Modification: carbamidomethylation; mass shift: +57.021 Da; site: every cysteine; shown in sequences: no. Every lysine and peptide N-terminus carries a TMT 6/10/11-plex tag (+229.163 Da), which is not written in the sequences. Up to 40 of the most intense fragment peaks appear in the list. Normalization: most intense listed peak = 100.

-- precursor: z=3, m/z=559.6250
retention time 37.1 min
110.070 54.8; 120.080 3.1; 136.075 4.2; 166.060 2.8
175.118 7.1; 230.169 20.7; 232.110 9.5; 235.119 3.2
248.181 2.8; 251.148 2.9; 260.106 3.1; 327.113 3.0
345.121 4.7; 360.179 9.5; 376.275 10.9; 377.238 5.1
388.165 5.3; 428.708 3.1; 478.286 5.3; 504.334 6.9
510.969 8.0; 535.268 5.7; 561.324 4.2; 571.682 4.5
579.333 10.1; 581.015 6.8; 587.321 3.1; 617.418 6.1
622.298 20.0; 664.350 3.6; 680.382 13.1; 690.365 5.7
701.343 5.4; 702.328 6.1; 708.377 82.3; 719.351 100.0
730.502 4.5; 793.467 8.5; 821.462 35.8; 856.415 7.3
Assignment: FTTEIHPSCVTR [secure, 99%]
Calculated monoisotopic mass: 1675.8555 Da
Error: -1.4 ppm
Share of listed intensity explained: 85%
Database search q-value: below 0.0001
Organism: Homo sapiens
Labelled peaks: {"110.07": "imm. H", "120.08": "imm. F", "175.12": "y1+", "230.17": "whole tag", "232.11": "int. CV-CO", "235.12": "int. HP", "251.15": "int. IH", "260.11": "int. CV", "327.11": "int. PSC-H2O", "345.12": "int. PSC", "360.18": "y6++", "377.24": "b1+", "428.71": "y7++", "478.29": "b2+", "535.27": "y4+", "561.32": "b3-H2O+", "579.33": "b3+", "622.30": "y5+", "680.38": "a4+", "690.37": "b4-H2O+", "702.33": "y6-NH3+", "708.38": "b4+", "719.35": "y6+", "793.47": "a5+", "821.46": "b5+", "856.42": "y7+"}

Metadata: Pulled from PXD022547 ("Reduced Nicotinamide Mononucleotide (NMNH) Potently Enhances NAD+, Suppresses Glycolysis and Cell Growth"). The sample material stems from Homo sapiens. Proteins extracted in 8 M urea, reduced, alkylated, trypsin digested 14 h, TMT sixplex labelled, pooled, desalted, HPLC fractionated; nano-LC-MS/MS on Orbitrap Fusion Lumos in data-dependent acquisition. Peptides were produced with trypsin as the protease. Data were collected with HCD fragmentation on Orbitrap Fusion Lumos.